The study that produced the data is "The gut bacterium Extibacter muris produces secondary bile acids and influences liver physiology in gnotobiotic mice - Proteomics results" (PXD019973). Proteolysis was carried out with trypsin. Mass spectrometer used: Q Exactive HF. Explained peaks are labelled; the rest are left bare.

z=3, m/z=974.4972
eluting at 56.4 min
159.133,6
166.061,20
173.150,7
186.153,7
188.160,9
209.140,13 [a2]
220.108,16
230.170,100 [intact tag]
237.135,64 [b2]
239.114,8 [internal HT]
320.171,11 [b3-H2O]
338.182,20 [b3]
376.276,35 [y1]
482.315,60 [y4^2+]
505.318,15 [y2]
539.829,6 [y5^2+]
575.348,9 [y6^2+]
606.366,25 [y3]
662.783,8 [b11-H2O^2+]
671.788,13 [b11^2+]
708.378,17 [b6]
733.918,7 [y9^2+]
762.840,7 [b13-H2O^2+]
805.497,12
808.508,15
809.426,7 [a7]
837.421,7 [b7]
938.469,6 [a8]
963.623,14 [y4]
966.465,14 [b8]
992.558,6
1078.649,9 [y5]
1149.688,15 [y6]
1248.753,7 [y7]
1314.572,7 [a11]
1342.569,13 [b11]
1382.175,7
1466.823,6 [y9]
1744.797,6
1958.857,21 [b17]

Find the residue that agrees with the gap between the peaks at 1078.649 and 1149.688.
Observed 71.039, residue mass 71.037, matched to alanine (A).

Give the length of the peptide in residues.
Number of residues: 21.

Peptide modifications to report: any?
Yes, record carbamidomethylation on C9, a TMT 6/10/11-plex tag on K18 and a TMT 6/10/11-plex tag on K21.

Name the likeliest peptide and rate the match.
VHTVRDEEC[+57.0215]SELSMVADK[+229.1629]TEK[+229.1629]
Reliability: firm
Close rivals: none close